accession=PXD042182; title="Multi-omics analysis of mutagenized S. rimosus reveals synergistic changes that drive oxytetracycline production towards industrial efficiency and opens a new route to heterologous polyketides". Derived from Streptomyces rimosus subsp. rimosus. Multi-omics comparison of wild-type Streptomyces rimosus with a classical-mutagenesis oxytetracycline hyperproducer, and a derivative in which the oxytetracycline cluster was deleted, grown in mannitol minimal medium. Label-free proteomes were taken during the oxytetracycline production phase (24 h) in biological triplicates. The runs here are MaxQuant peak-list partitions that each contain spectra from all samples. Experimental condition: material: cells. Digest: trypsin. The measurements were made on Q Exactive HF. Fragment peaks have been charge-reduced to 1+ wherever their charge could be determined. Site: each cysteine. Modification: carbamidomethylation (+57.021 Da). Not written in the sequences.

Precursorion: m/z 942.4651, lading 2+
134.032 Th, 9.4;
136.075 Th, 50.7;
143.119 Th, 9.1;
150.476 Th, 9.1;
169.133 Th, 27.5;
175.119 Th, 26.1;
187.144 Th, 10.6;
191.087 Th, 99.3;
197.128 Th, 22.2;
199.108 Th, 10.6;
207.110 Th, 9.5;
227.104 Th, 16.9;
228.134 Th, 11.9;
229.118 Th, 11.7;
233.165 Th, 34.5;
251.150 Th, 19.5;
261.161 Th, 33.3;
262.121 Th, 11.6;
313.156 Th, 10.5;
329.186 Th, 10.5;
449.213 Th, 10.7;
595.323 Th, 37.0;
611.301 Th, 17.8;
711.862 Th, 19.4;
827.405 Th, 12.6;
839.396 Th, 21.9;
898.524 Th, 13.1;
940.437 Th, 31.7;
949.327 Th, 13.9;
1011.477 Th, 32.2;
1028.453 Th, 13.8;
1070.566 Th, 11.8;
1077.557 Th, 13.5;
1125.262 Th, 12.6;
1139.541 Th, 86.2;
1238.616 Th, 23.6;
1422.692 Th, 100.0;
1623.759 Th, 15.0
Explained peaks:
m/z 175.12: y_1
m/z 595.32: y_5
m/z 839.40: y_7
m/z 940.44: y_8
m/z 1011.48: y_9
m/z 1139.54: y_10
m/z 1238.62: y_11
m/z 1422.69: y_13
m/z 1623.76: y_15
m/z 261.16: b_2
m/z 611.30: y_11-NH3 2+
m/z 233.17: a_2
m/z 228.13: internal VQ
m/z 136.08: imm Y
Leading candidate: IFSNPSVQATEDYISGR
P(correct): 90%
Mods: none
Monoisotopic mass: 1882.9061 Da
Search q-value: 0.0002
Protein match: Phosphate import ATP-binding protein PstB (pstB, A0ABY3Z2T0)
Position in protein: 240-256
Order taken from the database: I1-F2, S3-N4, P5-S6, E11-D12, Y13-G16